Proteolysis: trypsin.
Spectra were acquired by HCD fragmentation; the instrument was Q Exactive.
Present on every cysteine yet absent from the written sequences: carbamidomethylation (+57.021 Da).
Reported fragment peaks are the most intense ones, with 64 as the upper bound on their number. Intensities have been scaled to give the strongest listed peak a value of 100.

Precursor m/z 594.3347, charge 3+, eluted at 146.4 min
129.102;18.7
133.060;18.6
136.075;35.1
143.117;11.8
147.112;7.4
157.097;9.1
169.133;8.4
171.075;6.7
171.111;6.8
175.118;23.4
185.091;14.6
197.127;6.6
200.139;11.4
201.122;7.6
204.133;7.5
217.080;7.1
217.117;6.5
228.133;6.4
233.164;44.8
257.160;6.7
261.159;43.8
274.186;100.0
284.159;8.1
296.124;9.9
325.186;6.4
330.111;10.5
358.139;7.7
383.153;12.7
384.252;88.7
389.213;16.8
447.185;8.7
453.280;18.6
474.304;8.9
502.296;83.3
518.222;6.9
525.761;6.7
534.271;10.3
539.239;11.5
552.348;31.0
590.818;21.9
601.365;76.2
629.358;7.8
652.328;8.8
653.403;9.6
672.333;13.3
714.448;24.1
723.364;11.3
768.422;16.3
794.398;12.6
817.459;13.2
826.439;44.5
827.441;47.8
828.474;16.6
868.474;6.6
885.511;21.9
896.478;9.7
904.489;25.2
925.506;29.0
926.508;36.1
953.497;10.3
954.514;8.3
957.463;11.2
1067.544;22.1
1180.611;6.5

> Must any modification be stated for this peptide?
No modifications to list.

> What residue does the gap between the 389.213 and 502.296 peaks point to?
The match is leucine or isoleucine (L/I): gap 113.083, residue mass 113.084.

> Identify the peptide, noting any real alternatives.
{"KAGPVVTDQGNLVLDVR": "high"}

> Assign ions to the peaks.
| m/z | ion |
|---|---|
| 169.133 | internal PV-28 |
| 175.118 | y1 |
| 197.127 | internal PV |
| 200.139 | b2 |
| 201.122 | internal VT |
| 217.080 | internal TD |
| 228.133 | internal NL |
| 257.160 | b3 |
| 274.186 | y2 |
| 325.186 | internal AGPV |
| 389.213 | y3 |
| 453.280 | b5 |
| 502.296 | y4 |
| 525.761 | b11-17^2+ |
| 534.271 | b11^2+ |
| 552.348 | b6 |
| 590.818 | b12^2+ |
| 601.365 | y5 |
| 714.448 | y6 |
| 768.422 | b8 |
| 885.511 | y8 |
| 896.478 | b9 |
| 925.506 | a10 |
| 953.497 | b10 |
| 1067.544 | b11 |